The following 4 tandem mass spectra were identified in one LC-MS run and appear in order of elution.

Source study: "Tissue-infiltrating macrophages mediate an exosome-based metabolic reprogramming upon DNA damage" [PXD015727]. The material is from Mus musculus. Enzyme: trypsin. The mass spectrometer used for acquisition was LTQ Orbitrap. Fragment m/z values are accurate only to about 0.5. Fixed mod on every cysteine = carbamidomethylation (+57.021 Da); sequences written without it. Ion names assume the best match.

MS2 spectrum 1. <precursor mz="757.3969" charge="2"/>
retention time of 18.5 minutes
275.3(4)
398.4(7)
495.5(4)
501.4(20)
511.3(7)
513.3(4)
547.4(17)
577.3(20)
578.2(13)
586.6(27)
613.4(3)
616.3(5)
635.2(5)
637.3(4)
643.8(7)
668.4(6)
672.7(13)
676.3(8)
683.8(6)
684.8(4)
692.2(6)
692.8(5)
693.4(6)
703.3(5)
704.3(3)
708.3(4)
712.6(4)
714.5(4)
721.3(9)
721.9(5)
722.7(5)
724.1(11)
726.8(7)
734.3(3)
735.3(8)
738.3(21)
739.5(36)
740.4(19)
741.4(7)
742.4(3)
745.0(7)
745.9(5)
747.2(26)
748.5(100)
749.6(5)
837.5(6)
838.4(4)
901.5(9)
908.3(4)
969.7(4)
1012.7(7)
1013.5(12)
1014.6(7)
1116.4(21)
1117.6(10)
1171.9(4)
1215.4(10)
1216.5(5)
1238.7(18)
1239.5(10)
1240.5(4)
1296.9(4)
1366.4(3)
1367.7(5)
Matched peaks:
501.4,y5
616.3,y6
901.5,y9
1116.4,y11
1215.4,y12
672.7,y13^2
613.4,b6
1013.5,b10
1367.7,b14
748.5,precursor-H2O^2
1014.6,b10 13C
1117.6,y11 13C
1216.5,y12 13C
Possible sequences: {"VAKVSQGVEDGPEAK": "almost certain, 99%"}
Precursor error: +0.6 ppm | Explained intensity: 34%

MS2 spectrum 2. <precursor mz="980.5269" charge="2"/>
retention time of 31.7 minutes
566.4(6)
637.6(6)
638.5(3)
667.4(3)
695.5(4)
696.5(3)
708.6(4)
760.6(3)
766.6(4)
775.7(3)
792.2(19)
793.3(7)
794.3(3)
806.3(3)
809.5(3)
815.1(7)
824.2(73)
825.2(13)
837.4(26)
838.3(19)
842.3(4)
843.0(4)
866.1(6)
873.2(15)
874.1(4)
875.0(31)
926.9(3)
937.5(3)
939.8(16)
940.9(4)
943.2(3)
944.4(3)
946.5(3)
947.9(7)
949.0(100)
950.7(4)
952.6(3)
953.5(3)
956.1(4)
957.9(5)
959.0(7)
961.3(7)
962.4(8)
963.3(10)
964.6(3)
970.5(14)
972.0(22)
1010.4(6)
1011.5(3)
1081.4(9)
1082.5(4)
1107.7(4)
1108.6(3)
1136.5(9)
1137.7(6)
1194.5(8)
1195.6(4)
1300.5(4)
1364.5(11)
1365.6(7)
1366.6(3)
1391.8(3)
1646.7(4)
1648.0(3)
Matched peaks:
824.2,y8
1010.4,y10
1081.4,y11
1194.5,y12
1364.5,y14
1646.7,y17
950.7,b10
1136.5,b12
806.3,y8-H2O
825.2,y8 13C
1011.5,y10 13C
1082.5,y11 13C
1195.6,y12 13C
1365.6,y14 13C
Possible sequences: {"IVTPGKGILAADESVGSM(ox)AK": "almost certain, 99%"}
Precursor error: +2.3 ppm | Explained intensity: 27%

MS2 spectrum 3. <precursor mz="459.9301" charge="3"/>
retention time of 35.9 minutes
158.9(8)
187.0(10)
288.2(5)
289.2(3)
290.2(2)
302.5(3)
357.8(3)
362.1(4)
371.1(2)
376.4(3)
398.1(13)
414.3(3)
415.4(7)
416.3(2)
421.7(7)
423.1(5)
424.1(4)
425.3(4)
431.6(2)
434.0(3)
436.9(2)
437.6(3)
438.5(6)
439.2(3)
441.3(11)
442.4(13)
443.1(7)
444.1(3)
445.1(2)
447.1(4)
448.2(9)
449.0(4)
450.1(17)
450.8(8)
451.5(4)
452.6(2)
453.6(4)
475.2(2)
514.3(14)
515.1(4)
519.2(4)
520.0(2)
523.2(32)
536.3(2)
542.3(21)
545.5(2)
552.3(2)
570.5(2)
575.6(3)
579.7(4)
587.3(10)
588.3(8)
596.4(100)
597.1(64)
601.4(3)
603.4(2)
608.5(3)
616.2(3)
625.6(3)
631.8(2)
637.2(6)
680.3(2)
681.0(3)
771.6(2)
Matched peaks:
475.2,y4
523.2,y9^2
596.4,y10^2
398.1,y10^3
187.0,b2
587.3,y10-H2O^2
450.1,y8-H2O^2 or y8-NH3^2
514.3,y9-NH3^2 or y9-H2O^2
Possible sequences: {"DAFQALEKLSKK": "almost certain, 99%"}
Precursor error: +1.5 ppm | Explained intensity: 40%

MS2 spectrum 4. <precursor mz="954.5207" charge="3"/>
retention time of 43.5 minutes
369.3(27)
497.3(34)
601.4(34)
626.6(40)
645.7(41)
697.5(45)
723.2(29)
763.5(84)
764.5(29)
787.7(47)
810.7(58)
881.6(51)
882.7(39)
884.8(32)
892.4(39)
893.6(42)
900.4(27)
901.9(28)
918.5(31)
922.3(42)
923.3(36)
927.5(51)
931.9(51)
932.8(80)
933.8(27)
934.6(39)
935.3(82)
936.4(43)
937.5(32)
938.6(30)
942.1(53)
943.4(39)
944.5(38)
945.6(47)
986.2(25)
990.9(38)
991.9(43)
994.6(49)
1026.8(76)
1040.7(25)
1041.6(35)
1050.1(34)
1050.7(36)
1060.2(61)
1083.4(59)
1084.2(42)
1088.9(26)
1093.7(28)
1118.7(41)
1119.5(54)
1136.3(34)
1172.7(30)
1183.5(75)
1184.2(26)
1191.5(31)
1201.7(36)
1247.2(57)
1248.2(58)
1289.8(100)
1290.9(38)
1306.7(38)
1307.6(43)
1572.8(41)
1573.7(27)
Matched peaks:
369.3,y3
497.3,y4
626.6,y5
697.5,y6
810.7,y7
881.6,y8
994.6,y9
1093.7,y10
1289.8,y12
645.7,y12^2
1050.1,y19^2
763.5,b6
892.4,b7
1201.7,b10
601.4,b10^2
1572.8,b13
934.6,b16^2
1026.8,b18^2
1083.4,b19^2
1118.7,b20^2
1183.5,b21^2
1247.2,b22^2
764.5,b6 13C
1290.9,y12 13C
1573.7,b13 13C
Possible sequences: {"AWRHPDEPVLLEEPVVLALAEKHGR": "almost certain, 99%"}
Precursor error: +1.9 ppm | Explained intensity: 43%